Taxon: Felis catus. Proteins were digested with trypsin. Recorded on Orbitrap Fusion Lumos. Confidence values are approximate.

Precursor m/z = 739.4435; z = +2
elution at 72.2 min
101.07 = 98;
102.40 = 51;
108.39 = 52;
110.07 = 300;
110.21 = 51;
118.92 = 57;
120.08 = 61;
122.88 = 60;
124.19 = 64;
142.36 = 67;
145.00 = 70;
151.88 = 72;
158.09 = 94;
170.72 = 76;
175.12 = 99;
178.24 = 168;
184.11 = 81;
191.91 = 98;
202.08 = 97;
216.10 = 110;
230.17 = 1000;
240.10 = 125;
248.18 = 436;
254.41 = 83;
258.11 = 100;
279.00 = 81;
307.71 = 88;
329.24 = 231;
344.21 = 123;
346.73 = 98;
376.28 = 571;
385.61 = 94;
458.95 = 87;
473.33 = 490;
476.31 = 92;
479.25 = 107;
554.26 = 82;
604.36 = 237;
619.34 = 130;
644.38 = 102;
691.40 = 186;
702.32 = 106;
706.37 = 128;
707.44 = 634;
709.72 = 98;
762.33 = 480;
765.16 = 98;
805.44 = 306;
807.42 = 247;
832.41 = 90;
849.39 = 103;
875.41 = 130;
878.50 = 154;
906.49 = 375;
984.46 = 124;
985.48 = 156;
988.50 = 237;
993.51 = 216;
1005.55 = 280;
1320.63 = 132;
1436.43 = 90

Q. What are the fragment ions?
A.
| m/z | ion |
|---|---|
| 376.28 | y1 +K(tmt) |
| 473.33 | y2 +P |
| 344.21 | b2 +(tmt)-GG |
| 706.37 | b5 +NTF |
| 807.42 | b6 +T |
| 906.49 | b7 +V |
| 1005.55 | b8 +V |
| 878.50 | a7 |
| 120.08 | Imm-F |
| 230.17 | intact tag |

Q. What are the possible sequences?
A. (tmt)-GGNTFTVVPK(tmt)
Conf.: 99%